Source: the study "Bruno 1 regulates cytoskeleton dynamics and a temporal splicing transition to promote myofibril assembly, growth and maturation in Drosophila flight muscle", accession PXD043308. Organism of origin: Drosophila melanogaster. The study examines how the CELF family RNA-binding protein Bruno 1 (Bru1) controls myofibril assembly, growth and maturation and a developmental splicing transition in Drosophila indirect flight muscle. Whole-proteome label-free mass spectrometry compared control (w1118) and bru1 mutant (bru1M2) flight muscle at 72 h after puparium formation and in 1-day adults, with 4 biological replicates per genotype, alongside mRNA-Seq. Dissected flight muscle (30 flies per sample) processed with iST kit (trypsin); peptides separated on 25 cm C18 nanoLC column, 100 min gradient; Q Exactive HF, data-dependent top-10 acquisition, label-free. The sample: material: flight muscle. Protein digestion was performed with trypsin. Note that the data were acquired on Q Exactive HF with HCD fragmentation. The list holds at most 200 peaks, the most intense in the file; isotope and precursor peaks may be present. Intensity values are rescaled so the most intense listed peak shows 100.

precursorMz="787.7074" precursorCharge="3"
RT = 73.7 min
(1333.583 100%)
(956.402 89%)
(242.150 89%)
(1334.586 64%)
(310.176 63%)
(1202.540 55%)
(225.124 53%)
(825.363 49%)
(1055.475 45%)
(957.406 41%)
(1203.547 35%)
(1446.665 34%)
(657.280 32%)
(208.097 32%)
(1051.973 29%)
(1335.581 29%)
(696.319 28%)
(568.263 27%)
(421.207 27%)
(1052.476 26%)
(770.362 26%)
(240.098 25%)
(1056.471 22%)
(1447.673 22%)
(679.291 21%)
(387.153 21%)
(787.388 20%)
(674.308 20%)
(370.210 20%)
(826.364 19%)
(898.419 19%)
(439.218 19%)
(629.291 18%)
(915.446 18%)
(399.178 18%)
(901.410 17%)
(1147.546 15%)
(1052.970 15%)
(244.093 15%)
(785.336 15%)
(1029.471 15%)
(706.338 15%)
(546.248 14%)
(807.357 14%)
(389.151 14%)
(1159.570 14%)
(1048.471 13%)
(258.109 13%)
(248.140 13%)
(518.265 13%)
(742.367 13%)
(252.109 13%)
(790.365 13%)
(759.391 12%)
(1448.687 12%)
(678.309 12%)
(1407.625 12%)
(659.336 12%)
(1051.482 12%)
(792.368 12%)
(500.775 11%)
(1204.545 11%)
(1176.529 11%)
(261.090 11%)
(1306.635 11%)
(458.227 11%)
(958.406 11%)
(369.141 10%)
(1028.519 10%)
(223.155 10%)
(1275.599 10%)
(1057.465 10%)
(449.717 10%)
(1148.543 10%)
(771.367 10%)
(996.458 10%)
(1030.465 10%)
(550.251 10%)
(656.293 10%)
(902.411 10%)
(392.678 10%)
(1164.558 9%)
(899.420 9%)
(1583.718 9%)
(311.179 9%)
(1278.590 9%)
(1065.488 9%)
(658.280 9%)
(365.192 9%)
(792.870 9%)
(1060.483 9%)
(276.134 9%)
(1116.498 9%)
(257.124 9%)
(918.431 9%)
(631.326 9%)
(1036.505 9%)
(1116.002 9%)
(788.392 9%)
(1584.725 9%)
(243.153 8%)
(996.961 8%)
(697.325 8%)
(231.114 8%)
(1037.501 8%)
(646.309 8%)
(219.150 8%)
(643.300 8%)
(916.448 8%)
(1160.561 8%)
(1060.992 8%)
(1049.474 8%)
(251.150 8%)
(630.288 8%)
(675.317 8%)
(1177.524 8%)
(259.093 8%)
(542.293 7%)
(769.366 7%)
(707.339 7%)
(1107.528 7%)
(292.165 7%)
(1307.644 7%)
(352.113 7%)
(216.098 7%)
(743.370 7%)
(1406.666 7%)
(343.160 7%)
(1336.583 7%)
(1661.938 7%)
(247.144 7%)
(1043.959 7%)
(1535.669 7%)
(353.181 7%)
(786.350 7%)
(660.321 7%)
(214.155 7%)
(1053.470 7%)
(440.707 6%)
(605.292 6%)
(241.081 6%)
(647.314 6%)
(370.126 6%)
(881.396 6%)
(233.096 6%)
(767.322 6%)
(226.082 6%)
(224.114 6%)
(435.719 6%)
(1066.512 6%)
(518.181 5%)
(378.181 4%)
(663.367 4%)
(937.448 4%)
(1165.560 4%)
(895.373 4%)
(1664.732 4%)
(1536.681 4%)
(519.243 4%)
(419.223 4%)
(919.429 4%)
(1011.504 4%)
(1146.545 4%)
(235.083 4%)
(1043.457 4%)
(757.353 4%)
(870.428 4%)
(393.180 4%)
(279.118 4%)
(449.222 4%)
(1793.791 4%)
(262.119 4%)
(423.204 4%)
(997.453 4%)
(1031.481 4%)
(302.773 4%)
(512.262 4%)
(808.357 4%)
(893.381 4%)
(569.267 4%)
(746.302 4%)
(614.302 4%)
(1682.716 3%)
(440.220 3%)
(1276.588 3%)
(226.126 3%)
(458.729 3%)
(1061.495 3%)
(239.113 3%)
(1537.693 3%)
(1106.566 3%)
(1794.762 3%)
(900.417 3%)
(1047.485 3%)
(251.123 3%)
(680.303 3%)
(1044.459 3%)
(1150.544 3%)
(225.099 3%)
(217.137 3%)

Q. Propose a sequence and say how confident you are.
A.
#1 LQQFFNHIMFVMEQEEYK (prob. 99%)

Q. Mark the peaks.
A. y10 1333.583; y7 956.402; b2 242.150; y10 isotope 1334.586; y2 310.176; y9 1202.540; b2-NH3 225.124; y6 825.363; y8 1055.475; y7 isotope 957.406; y9 isotope 1203.547; y11 1446.665; y16-NH3(2+) 1051.973; y10 2nd isotope 1335.581; y5 696.319; y4 568.263; y3-H2O 421.207; y16-NH3(2+) isotope 1052.476; internal EQ-H2O 240.098; y8 isotope 1056.471; y11 isotope 1447.673; y5-NH3 679.291; internal EQE 387.153; b3 370.210; y6 isotope 826.364; b7-NH3 898.419; y3 439.218; b7 915.446; internal FNH 399.178; y16-NH3(2+) 2nd isotope 1052.970; internal FFNH 546.248; y6-H2O 807.357; internal MEQ 389.151; b9 1159.570; internal EQ 258.109; internal QF-CO 248.140; internal NH 252.109; y11 2nd isotope 1448.687; y5-H2O 678.309; y16-H2O(2+) 1051.482; y12(2+) 792.368; y9 2nd isotope 1204.545; internal ME 261.090; b10 1306.635; b7(2+) 458.227; y7 2nd isotope 958.406; internal EQE-H2O 369.141; internal HI-CO 223.155; b7-NH3(2+) 449.717; y15(2+) 996.458; y4-H2O 550.251; b7-NH3 isotope 899.420; y12 1583.718; y2 isotope 311.179; internal NHI 365.192; y12(2+) isotope 792.870; y16(2+) 1060.483; internal QF 276.134; y17-NH3(2+) isotope 1116.498; internal QQ 257.124; y17-NH3(2+) 1116.002; y12 isotope 1584.725; b2 isotope 243.153; y15(2+) isotope 996.961; y5 isotope 697.325; internal VM 231.114; internal FV-CO 219.150; b7 isotope 916.448; y16(2+) isotope 1060.992; internal HI 251.150; internal EE 259.093; y2-H2O 292.165; b10 isotope 1307.644; y10 3rd isotope 1336.583; internal FV 247.144; b3-NH3 353.181; a2 214.155; y16-NH3(2+) 3rd isotope 1053.470; internal EE-H2O 241.081; internal ME-CO 233.096; internal NH-CO 224.114; internal MFV 378.181; b8-NH3 1011.504; internal MF 279.118; b7-H2O(2+) 449.222; internal FN 262.119; internal QFF 423.204; internal FNHI 512.262; y6-H2O isotope 808.357; y4 isotope 569.267; y3 isotope 440.220; b2-NH3 isotope 226.126; b7(2+) isotope 458.729; y16(2+) 2nd isotope 1061.495; b7-NH3 2nd isotope 900.417; internal MF-CO 251.123